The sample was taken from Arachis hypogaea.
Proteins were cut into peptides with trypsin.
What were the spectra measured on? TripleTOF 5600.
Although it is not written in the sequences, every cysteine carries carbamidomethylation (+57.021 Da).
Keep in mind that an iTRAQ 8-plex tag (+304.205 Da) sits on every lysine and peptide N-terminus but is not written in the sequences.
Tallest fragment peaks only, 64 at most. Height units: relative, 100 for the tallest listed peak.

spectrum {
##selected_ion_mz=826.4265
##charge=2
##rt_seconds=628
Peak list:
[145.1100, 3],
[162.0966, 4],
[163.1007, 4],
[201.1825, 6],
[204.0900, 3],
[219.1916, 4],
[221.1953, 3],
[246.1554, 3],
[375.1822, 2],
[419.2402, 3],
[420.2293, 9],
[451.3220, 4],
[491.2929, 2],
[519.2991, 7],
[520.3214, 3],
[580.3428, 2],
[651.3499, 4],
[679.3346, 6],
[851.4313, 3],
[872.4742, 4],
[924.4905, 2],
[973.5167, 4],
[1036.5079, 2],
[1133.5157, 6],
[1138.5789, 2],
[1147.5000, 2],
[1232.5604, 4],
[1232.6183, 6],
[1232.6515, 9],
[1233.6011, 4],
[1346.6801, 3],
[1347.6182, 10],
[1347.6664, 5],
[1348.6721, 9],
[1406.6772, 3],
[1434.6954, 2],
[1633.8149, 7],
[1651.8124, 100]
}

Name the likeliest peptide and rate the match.
DVCTAANQELAR
P(correct): 99%

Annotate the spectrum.
b2 519.2991
b3 679.3346
y10 1133.5157
y11 1232.6183
a3 651.3499
y8 872.4742
y9 973.5167
y2 246.1554
b5 851.4313
b10 1406.6772
b7 1036.5079